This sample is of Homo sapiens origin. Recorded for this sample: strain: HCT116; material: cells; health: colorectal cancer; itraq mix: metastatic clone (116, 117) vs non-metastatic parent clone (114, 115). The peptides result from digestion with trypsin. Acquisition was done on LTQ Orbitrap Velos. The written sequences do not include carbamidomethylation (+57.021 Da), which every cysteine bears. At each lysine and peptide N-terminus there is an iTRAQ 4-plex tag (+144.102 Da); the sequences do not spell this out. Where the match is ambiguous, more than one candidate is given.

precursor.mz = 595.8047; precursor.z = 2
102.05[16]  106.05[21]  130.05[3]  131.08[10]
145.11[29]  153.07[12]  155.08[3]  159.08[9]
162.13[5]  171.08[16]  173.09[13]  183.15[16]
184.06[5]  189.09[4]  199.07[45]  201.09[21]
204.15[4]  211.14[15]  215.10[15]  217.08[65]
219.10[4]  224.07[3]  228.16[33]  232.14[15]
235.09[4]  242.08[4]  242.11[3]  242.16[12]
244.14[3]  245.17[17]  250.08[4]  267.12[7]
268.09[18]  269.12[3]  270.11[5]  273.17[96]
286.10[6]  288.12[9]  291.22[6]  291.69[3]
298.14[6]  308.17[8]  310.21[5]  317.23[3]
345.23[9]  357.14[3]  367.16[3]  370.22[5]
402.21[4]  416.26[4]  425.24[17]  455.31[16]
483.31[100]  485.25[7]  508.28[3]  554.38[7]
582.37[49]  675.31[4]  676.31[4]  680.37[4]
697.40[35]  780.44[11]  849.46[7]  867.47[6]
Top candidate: QPIVDTSAES (prob. 99%)
PTMs: only the fixed ones; Mass error: +0.0 ppm; Intensity explained: 67%; Bond coverage: 7 of 9; Organism: Homo sapiens; Order not fixed by the main ion series: T6-A8
Peak assignments:
102.05 → Imm-E
106.05 → y1
131.08 → internal SA-CO
159.08 → internal SA
171.08 → internal TS-H2O
173.09 → internal AE-CO
183.15 → internal PI-CO
189.09 → internal TS
201.09 → internal AE
211.14 → internal PI
215.10 → internal VD
217.08 → y2-H2O
235.09 → y2
245.17 → a1
273.17 → b1
288.12 → y3-H2O
310.21 → internal PIV
370.22 → b2
425.24 → internal PIVD
455.31 → a3
483.31 → b3
554.38 → a4
582.37 → b4
680.37 → b5-NH3
697.40 → b5
780.44 → b6-H2O
867.47 → b7-H2O